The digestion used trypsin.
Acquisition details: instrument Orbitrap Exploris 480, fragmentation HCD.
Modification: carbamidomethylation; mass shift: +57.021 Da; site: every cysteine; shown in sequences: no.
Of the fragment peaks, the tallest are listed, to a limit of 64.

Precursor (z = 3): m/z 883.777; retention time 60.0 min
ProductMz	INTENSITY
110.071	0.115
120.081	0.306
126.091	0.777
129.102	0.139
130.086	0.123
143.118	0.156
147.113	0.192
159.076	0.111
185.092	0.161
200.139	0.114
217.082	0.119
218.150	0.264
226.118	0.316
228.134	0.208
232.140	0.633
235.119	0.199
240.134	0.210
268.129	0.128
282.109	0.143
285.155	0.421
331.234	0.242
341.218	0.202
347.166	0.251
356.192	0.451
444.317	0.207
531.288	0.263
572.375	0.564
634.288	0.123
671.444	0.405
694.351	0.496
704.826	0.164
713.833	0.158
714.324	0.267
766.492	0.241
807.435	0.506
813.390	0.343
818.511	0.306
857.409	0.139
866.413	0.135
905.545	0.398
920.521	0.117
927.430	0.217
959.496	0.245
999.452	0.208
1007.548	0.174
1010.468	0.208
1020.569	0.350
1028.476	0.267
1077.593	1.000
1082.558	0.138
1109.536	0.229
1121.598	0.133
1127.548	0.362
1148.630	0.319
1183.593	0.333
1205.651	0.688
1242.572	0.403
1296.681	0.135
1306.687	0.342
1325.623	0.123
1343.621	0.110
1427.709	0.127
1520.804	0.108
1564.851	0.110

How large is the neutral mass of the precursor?
Using (m/z − 1.00728) × 3, the mass is 2648.309 Da.

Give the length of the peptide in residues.
It contains 27 residues.

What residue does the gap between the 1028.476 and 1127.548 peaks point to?
Observed difference: 99.072. Matching residue: valine (V). Residue mass: 99.068.

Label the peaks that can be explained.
[(147.11, "y1"), (218.15, "y2"), (331.23, "y3"), (444.32, "y4"), (572.38, "y6"), (671.44, "y7"), (818.51, "y8"), (905.55, "y9"), (1020.57, "y10"), (1077.59, "y11"), (1148.63, "y12"), (1205.65, "y13"), (1306.69, "y14"), (714.32, "b7"), (813.39, "b8"), (927.43, "b9"), (1028.48, "b10"), (1127.55, "b11"), (1242.57, "b12"), (1343.62, "b13"), (129.10, "y1-H2O"), (130.09, "y1-NH3"), (200.14, "y2-H2O"), (959.50, "y20-H2O 2+"), (226.12, "b3-H2O"), (1010.47, "b10-H2O"), (1109.54, "b11-H2O"), (713.83, "b14-H2O 2+"), (159.08, "int(TG)"), (217.08, "int(DT)"), (228.13, "int(VGA)"), (341.22, "int(VGAL)"), (110.07, "immonium H"), (120.08, "immonium F")]

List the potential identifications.
GSVDAFHVNTVDTTGAGDSFVGALLAK [very strong]